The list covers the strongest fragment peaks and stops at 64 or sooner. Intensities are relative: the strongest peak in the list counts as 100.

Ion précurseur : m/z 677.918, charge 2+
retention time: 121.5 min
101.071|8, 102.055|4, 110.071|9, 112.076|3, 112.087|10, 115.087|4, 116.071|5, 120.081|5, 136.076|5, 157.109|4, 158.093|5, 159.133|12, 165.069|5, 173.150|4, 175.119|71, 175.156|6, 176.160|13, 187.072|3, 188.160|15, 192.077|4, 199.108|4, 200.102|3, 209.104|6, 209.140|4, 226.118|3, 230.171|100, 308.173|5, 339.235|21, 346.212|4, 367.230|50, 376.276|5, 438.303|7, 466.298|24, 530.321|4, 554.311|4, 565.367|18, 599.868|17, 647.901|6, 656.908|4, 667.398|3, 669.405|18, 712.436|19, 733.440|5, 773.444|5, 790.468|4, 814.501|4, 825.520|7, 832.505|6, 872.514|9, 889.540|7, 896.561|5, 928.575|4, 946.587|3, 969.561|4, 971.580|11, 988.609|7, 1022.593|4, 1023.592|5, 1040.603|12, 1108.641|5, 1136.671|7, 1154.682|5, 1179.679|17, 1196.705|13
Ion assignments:
y_1 +R 175.119
y_4 +AQR 530.321
y_6 +FI 790.468
y_7 +V 889.540
y_8 +V 988.609
b_1 +(tmt)-H 367.230
b_2 +V 466.298
b_3 +V 565.367
b_4 +F 712.436
b_5 +I 825.520
b_6 +A 896.561
y_1-H2O 157.109
y_1-NH3 158.093
y_6-NH3 773.444
y_7-NH3 872.514
y_8-NH3 971.580
a_1 339.235
a_2 438.303
precursor-NH3²⁺ 669.405
internal AQ 200.102
internal VVF 346.212
immonium Q 101.071
immonium H 110.071
immonium R-NH3 112.087
immonium F 120.081
tag ion 230.171
Best candidate: (tmt)-HVVFIAQRR, confident
Modified residues: a TMT 6/10/11-plex tag on the N-terminus; Cleavages seen: 7 of 8; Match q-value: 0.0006; Protein match: Small ribosomal subunit protein eS7 (Rps7, P62082); Organism: Mus musculus; Neutral mass: 1353.821 Da

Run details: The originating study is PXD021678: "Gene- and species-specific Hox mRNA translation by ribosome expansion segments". Sampled organism(s): Mus musculus. Experimental condition: strain: C3H/10T1/2; material: cell lysate; extract: 4xS1m aptamer RNA pulldown, RNase A eluate. The protease here was trypsin. Precursors were fragmented using HCD; instrument: LTQ Orbitrap Elite.